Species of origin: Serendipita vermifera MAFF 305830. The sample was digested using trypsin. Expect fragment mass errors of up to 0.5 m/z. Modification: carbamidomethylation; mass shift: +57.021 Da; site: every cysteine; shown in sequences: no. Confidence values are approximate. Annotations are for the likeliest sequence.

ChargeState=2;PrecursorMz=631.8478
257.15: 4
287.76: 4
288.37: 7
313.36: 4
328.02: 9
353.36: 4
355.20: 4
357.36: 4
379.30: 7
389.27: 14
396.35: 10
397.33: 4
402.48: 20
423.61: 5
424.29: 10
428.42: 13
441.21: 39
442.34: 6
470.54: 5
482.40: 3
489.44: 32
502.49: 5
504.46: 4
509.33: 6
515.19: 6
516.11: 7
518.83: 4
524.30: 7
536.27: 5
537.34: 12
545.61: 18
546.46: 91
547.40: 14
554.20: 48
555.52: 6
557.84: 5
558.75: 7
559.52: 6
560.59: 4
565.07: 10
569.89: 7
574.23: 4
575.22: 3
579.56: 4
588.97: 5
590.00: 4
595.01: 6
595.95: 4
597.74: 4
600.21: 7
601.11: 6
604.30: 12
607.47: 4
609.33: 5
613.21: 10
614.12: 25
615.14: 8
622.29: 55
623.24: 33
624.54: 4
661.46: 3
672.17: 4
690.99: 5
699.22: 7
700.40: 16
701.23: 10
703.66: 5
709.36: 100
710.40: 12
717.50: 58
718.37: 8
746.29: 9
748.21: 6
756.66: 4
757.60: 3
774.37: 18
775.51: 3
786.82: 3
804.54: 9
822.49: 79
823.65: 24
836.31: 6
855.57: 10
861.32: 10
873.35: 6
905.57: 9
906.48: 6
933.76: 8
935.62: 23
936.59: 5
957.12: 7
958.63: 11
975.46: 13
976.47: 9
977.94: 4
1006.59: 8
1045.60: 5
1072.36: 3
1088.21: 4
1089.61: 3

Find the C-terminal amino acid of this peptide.
Arginine, R.

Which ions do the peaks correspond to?
y2 at 288.37 | y3 at 402.48 | y4 at 489.44 | y5 at 546.46 | y6 at 709.36 | y7 at 822.49 | y8 at 935.62 | y9 at 1006.59 | b3 at 257.15 | b4 at 328.02 | b5 at 441.21 | b6 at 554.20 | b7 at 717.50 | b8 at 774.37 | b9 at 861.32 | b10 at 975.46 | y7-18 at 804.54 | b5-17 at 424.29 | b6-18 at 536.27 | b6-17 at 537.34 | b7-17 at 700.40 | b10-17 at 958.63 | b5 iso1 at 442.34 | y5 iso1 at 547.40 | y6 iso1 at 710.40 | b7 iso1 at 718.37 | b8 iso1 at 775.51 | y7 iso1 at 823.65 | y8 iso1 at 936.59 | b10 iso1 at 976.47

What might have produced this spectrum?
AGQAIIYGSNIR, probability 99%

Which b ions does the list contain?
b3, b4, b5, b6, b7, b8, b9 and b10.

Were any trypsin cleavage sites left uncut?
Missed cleavages: none.